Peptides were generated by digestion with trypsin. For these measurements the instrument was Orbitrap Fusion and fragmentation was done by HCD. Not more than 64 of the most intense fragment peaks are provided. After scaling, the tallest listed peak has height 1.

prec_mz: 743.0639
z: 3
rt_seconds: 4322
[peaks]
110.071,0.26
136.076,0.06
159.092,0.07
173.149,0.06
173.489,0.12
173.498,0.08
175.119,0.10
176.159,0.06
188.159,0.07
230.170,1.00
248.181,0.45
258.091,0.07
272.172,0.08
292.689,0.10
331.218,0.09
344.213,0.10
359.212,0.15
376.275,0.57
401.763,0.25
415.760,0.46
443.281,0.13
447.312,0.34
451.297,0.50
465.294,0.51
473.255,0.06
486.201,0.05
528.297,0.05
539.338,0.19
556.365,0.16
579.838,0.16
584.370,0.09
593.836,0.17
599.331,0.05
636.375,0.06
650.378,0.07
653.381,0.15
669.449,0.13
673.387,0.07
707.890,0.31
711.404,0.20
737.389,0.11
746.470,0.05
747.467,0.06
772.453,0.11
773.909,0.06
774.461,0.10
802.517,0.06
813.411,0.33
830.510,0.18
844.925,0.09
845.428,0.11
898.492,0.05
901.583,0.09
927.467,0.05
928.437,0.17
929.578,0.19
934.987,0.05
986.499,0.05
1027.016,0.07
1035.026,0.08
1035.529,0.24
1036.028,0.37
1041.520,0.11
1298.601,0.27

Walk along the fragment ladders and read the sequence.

Precursor at m/z 743.0639 and 3+, hence neutral mass 2226.170 Da.

The y-ion series, read from the C-terminus, with a start of 19.018 (water plus a proton):
y1 376.275: +357.257 = K(+229.16)
y2 539.338: +163.063 = Y
y3 653.381: +114.043 = N
y4 813.411: +160.030 = C(+57.02)
y5 928.437: +115.026 = D
y6 1041.520: +113.083 = L/I
y8 1298.601: +257.081 = tentatively C(+57.02) + P, order unknown
Mass difference, last y ion to MH+: 928.58 = an unread stretch

b ladder, starting at 1.007 for a proton, read from the N-terminus:
b1 359.212: +358.205 = E with the terminal +229.16
b2 473.255: +114.043 = N
b3 830.510: +357.255 = K(+229.16)
b4 929.578: +99.068 = V

Together the steps give [+229.1629]-ENK[+229.1629]V[257.081]LDC[+57.0215]NYK[+229.1629], with each open stretch written as its mass. L stands for leucine or isoleucine, which have the same mass.

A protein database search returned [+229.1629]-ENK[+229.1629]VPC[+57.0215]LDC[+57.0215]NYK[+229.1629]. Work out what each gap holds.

PC[+57.0215] accounts for the 257.081 gap (calc. 257.083).
The whole peptide comes to 2226.175 Da, against 2226.170 measured.

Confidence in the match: confident
Labelled peaks: 136.076 -> Imm-Y, 230.170 -> cleaved tag, 258.091 -> PC[+57.0215] internal, 331.218 -> a1, 359.212 -> b1, 376.275 -> y1, 415.760 -> b3++, 465.294 -> b4++, 473.255 -> b2, 486.201 -> PC[+57.0215]LD internal, 539.338 -> y2, 593.836 -> b6++, 650.378 -> b7++, 653.381 -> y3, 707.890 -> b8++, 737.389 -> precursor-NH3+++, 802.517 -> a3, 813.411 -> y4, 830.510 -> b3, 844.925 -> b10++, 845.428 -> b10++ 13C, 901.583 -> a4, 928.437 -> y5, 929.578 -> b4, 934.987 -> y11++, 1041.520 -> y6, 1298.601 -> y8